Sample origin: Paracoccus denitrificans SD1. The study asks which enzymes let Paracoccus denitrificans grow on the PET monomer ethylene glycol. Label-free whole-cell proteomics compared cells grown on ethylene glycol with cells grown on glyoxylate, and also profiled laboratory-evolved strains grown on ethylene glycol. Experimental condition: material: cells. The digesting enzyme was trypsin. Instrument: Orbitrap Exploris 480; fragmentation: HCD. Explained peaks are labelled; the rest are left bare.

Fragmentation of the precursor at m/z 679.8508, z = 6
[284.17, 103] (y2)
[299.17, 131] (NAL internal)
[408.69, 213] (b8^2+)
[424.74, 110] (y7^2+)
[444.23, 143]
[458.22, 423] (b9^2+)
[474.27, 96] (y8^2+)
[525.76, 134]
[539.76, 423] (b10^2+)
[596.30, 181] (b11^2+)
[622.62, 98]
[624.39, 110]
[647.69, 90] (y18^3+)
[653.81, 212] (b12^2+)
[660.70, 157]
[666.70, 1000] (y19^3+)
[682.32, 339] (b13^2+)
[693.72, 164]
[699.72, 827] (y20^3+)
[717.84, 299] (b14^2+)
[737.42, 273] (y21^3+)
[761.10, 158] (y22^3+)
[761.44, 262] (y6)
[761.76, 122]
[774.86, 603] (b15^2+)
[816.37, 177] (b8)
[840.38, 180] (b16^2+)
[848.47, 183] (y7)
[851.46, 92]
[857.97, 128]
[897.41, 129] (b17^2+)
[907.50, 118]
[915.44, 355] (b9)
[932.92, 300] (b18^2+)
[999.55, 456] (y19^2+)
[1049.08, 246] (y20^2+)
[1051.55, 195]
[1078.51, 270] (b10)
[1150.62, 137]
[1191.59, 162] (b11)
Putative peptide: IAHDHGGQVYIDGANMNALVGLVRPGEIGGDVSHLNLHK
Probability correct: 99%
Runners-up: none
Elemental formula: C177H281N55O54S
Backbone bonds with an ion: 18 of 38
Protein: Glycine dehydrogenase (decarboxylating) (gcvP, A1B4J2)
Taxon: Paracoccus denitrificans
Order taken from the database: I1-Q8, L22-D31, H34-L37, H38-K39